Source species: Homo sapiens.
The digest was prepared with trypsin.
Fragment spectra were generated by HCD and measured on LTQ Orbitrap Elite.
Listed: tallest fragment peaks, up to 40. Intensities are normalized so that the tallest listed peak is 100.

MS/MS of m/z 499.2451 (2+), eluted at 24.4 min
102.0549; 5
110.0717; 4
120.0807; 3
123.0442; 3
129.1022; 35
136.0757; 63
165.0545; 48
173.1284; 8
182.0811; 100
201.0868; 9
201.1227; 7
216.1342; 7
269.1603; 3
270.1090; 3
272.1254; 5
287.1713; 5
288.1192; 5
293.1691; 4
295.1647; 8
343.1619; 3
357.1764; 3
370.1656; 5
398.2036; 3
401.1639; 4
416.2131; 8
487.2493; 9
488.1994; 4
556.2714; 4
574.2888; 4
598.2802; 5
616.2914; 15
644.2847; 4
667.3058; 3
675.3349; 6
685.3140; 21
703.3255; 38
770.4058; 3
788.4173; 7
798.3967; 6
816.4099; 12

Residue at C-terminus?
Residue: tyrosine (Y).

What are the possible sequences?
{"SKAEAESLY": "almost certain"}

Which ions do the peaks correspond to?
| m/z | ion |
|---|---|
| 182.0811 | y1 |
| 295.1647 | y2 |
| 216.1342 | b2 |
| 287.1713 | b3 |
| 416.2131 | b4 |
| 487.2493 | b5 |
| 616.2914 | b6 |
| 703.3255 | b7 |
| 816.4099 | b8 |
| 269.1603 | b3-H2O |
| 398.2036 | b4-H2O |
| 598.2802 | b6-H2O |
| 685.3140 | b7-H2O |
| 343.1619 | b7-H2O++ |
| 798.3967 | b8-H2O |
| 675.3349 | a7 |
| 788.4173 | a8 |
| 173.1284 | internal-SL-CO |
| 201.0868 | internal-AE |
| 201.1227 | internal-SL |
| 270.1090 | internal-AES-H2O |
| 272.1254 | internal-AEA |
| 288.1192 | internal-AES |
| 401.1639 | internal-AEAE |
| 102.0549 | imm E |
| 136.0757 | imm Y |

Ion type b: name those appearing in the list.
b2, b3, b4, b5, b6, b7 and b8.